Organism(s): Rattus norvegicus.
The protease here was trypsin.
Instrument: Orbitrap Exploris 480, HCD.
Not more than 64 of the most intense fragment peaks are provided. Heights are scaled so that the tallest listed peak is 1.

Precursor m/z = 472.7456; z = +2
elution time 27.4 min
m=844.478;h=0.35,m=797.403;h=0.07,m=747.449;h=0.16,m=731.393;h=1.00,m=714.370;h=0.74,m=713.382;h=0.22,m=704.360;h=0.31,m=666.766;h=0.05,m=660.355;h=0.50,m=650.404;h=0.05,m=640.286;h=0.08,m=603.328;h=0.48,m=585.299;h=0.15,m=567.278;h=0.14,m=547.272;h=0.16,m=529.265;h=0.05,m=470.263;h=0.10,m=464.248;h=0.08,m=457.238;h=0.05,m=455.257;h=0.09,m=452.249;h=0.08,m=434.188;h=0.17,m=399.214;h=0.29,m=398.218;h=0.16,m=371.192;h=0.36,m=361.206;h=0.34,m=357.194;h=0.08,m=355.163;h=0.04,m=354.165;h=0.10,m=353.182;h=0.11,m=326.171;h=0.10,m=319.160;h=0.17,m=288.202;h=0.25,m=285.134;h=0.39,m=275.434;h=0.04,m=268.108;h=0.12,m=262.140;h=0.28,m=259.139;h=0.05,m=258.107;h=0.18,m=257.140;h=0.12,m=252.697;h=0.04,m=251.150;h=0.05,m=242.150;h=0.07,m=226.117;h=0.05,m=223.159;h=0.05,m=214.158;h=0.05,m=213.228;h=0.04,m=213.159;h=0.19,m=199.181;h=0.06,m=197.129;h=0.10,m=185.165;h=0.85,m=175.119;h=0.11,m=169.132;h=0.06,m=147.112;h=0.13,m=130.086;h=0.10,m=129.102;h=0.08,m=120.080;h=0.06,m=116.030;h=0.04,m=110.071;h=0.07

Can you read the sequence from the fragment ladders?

With a charge of 2+, the precursor at m/z 472.7456 amounts to 943.477 Da as a neutral molecule.

y-ion series, C-terminus onward, starting at 19.018 (water plus a proton):
y1 147.112: +128.094 = K
y2 262.140: +115.028 = D
y3 319.160: +57.020 = G
y4 434.188: +115.028 = D
y5 547.272: +113.084 = L/I
y6 660.355: +113.083 = L/I
The last y ion falls 284.13 short of MH+, which corresponds to possibly F + H (order not shown)

b ladder, starting at 1.007 for a proton, read from the N-terminus:
b2 285.134: +284.127 = possibly F + H (order not shown)
b3 398.218: +113.084 = L/I

Reading, N- to C-terminus: [gap 284.127]LLDGDK (unresolved stretches are given as masses). L = Leu or Ile.

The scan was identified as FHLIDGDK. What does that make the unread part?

FH weighs 284.127, for the gap of 284.127.
Its calculated mass is 943.476 Da, and the precursor gives 943.477.

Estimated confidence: 99%
Fragment ions:
y1	147.11
y2	262.14
y3	319.16
y4	434.19
y5	547.27
y6	660.36
y7^2+	399.21
b2	285.13
b3	398.22
y1-18	129.10
y1-17	130.09
y5-18	529.27
a2	257.14
H immonium	110.07
F immonium	120.08
Probable second peptide in the scan: VIQEIVDK (2+), giving b2 213.16, y3 361.21, b4 470.26, y6 731.39, y7 844.48